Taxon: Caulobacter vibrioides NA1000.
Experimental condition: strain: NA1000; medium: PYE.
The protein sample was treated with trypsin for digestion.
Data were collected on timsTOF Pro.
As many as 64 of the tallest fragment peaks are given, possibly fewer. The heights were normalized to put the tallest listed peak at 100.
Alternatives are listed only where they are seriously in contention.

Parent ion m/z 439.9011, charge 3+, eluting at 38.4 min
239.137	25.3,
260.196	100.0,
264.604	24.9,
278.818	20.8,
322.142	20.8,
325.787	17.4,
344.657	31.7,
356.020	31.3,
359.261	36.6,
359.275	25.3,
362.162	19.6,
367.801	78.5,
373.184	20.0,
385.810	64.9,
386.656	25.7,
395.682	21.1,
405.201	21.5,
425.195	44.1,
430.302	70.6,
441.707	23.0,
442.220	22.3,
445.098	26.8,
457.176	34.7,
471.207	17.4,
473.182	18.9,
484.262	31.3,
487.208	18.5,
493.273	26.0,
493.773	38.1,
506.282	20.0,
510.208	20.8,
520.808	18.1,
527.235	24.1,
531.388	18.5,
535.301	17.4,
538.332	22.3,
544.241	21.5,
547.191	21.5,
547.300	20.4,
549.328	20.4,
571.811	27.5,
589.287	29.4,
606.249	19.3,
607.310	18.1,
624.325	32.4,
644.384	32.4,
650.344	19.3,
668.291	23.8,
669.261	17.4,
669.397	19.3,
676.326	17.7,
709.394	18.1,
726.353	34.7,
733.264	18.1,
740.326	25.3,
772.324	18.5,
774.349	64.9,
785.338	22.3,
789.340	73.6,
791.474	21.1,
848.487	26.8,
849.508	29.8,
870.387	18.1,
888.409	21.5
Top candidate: ANFHGFDVAVLK (high, 99%)
Modified residues: none | Molecular formula: C62H92N16O16 | Monoisotopic mass: 1316.6877 Da | Bonds covered: 7 of 11 | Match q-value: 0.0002 | Protein match: Glycine--tRNA ligase alpha subunit (glyQ, B8H516) | Residues: 211-222
Ions assigned: {"260.20": "y2", "359.26": "y3", "386.66": "b7-NH3++", "430.30": "y4", "484.26": "y9-H2O++", "493.27": "y9++", "510.21": "b5-NH3", "527.24": "b5", "789.34": "b7", "791.47": "y7", "848.49": "y8", "870.39": "b8-H2O", "888.41": "b8"}